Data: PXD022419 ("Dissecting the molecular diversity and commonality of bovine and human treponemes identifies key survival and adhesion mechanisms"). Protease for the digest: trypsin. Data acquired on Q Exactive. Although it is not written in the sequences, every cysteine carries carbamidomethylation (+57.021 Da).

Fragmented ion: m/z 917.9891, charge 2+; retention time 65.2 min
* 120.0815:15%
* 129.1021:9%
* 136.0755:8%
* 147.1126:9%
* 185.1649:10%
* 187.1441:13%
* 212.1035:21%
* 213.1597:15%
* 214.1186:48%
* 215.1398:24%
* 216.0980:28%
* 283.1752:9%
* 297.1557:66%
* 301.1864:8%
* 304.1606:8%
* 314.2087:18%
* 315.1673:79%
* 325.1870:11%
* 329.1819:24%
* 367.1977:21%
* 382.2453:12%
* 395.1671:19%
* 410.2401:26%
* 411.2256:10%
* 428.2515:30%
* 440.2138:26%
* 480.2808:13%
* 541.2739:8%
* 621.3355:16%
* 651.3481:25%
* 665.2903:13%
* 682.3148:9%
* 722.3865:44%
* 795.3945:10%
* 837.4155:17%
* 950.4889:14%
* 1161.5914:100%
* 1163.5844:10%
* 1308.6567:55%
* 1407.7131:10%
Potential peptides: {"VNTLVFPNLDAGNIGYK": "99%"}
Modifications: none; Mass error: +0.6 ppm; Intensity explained: 87%; Cleavages seen: 12 of 16; Source protein: Phosphate acetyltransferase (pta, A0A0B7GS72); Location: 271-287; Precursor neutral mass: 1833.964 Da; Stretches of unproven order: V1-N2, P7-N8, G12-N13, G15-Y16
Peak assignments:
* 120.0815:15% immonium F
* 129.1021:9% y1-H2O
* 136.0755:8% immonium Y
* 147.1126:9% y1
* 185.1649:10% int(LV-CO)
* 187.1441:13% int(TL-CO)
* 212.1035:21% int(PN)
* 213.1597:15% int(LV)
* 214.1186:48% b2
* 215.1398:24% int(TL)
* 216.0980:28% int(NT)
* 283.1752:9% ?
* 297.1557:66% b3-H2O
* 301.1864:8% ?
* 304.1606:8% ?
* 314.2087:18% int(TLV)
* 315.1673:79% b3
* 325.1870:11% int(PNL)
* 329.1819:24% int(NTL)
* 367.1977:21% y3
* 382.2453:12% ?
* 395.1671:19% ?
* 410.2401:26% b4-H2O
* 411.2256:10% b4-NH3
* 428.2515:30% b4
* 440.2138:26% int(PNLD)
* 480.2808:13% y4
* 541.2739:8% ?
* 621.3355:16% ?
* 651.3481:25% y6
* 665.2903:13% ?
* 682.3148:9% ?
* 722.3865:44% y7
* 795.3945:10% ?
* 837.4155:17% y8
* 950.4889:14% y9
* 1161.5914:100% y11
* 1163.5844:10% ?
* 1308.6567:55% y12
* 1407.7131:10% y13